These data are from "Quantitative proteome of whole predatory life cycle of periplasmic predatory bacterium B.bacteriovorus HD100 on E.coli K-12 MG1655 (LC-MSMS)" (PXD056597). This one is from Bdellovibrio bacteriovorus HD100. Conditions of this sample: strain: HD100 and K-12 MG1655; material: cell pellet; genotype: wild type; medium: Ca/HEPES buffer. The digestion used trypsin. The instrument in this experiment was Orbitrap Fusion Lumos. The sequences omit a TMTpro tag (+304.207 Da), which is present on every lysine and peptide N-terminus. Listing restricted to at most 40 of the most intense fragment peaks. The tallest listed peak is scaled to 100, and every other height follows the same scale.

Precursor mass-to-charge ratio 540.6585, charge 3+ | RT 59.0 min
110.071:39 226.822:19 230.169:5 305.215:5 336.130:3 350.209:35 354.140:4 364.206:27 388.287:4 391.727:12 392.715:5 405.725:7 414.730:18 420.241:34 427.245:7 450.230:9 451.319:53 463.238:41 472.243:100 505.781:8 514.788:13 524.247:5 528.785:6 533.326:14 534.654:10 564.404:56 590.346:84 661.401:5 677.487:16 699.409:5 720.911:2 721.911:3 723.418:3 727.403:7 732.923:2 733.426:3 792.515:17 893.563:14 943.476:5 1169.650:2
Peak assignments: 451.319 (y1), 564.404 (y2), 677.487 (y3), 792.515 (y4), 893.563 (y5), 420.241 (b1), 533.326 (b2), 590.346 (b3), 727.403 (b4), 364.206 (b4^2), 414.730 (b5^2), 943.476 (b6), 472.243 (b6^2), 528.785 (b7^2), 1169.650 (b8), 405.725 (b5-18^2), 463.238 (b6-18^2), 699.409 (a4), 534.654 (prec-18^3), 336.130 (internal HTD-18), 354.140 (internal HTD), 110.071 (Imm-H), 305.215 (intact tag)
Rank 1: DLGHTDILK (confidence 99%)
PTMs: only the fixed ones | Precursor error: -0.2 ppm | Bond coverage: 8 of 8 | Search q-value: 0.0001 | From protein: Pyridoxal phosphate biosynthetic protein (pdxA, Q3V7R5) | Taxon: Bdellovibrio bacteriovorus | Measured neutral mass: 1618.954 Da | Residues the ladder does not order: none